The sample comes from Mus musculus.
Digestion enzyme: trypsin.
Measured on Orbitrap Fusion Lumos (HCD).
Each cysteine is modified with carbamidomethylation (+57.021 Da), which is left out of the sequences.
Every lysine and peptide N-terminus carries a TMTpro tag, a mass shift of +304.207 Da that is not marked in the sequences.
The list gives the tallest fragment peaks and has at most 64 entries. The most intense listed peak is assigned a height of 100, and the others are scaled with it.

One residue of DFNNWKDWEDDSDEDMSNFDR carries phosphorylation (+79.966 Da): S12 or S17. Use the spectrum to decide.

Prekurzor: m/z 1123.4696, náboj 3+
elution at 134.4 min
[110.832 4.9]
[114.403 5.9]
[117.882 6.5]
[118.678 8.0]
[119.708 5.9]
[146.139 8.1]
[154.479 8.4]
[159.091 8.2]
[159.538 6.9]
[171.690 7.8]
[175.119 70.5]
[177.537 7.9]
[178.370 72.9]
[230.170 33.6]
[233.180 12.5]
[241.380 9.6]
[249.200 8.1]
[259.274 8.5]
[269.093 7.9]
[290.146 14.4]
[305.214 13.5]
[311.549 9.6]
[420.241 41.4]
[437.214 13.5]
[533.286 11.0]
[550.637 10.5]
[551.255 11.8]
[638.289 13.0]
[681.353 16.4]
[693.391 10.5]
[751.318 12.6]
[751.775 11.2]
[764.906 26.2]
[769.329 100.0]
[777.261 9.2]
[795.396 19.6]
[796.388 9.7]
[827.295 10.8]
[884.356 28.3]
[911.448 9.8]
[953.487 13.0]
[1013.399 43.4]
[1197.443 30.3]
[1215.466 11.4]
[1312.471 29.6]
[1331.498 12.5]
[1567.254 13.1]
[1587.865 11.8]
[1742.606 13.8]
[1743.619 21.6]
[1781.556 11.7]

S12 is the site: DFNNWKDWEDDS(ph)DEDMSNFDR. Evidence: y6 at 769.329, y7 at 884.356 and y8 at 1013.399. Fits S12. Does not fit S17.

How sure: 0.99
Fragment annotation:
159.091 → Imm-W
175.119 → y1
290.146 → y2
305.214 → cleaved tag
420.241 → b1
437.214 → y3
551.255 → y4
638.289 → y5
681.353 → b3
751.318 → y6-H2O
764.906 → b7++
769.329 → y6
795.396 → b4
884.356 → y7
1013.399 → y8
1197.443 → y10-H3PO4
1312.471 → y11-H3PO4